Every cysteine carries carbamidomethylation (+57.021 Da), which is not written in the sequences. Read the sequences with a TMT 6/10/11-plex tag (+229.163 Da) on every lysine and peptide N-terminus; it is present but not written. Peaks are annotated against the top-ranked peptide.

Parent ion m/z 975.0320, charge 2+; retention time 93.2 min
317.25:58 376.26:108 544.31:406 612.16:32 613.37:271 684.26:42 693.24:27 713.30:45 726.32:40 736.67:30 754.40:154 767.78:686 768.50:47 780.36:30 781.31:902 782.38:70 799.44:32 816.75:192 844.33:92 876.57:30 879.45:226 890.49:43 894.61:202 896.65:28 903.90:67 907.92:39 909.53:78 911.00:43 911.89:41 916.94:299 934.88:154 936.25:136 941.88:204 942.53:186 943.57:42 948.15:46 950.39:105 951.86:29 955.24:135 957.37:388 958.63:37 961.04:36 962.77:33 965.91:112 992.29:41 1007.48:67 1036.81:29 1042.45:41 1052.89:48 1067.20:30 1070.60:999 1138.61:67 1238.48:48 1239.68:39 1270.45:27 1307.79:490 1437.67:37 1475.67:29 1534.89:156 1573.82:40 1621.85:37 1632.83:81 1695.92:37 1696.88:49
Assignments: b1 at 317.25, y1 at 376.26, y3 at 544.31, y4-H3PO4 at 613.37, y5-H3PO4 at 684.26, y4-H2O at 693.24, b5 at 713.30, y6-H3PO4 at 781.31, y5 at 782.38, y13++ at 816.75, b6 at 844.33, y6 at 879.45, y7-H3PO4 at 894.61, b7 at 957.37, precursor-H2O++ at 965.91, y8-H3PO4 at 1007.48, b8 at 1070.60, y9-H3PO4 at 1138.61, b11-H3PO4 at 1307.79, y12-H3PO4 at 1437.67, b13-H3PO4 at 1475.67, y13-H3PO4 at 1534.89, b13 at 1573.82, y13 at 1632.83
Matches:
- SPPTTMLLPAS(+79.97)PAK [0.99]
Chemical formula: C79[13C]8H148N17[15N]2O26PS
Calculated monoisotopic mass: 1948.0510 Da
Intensity explained: 61%

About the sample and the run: Taxonomy: Homo sapiens. Conditions of this sample: strain: HEK293T; material: cells; extract: phosphopeptide enrichment (Fe-NTA); fraction: 1. The protease here was trypsin. The fragmentation method was CID, and the measurements were made on Orbitrap Fusion Lumos. Fragment tolerance: 0.5 m/z.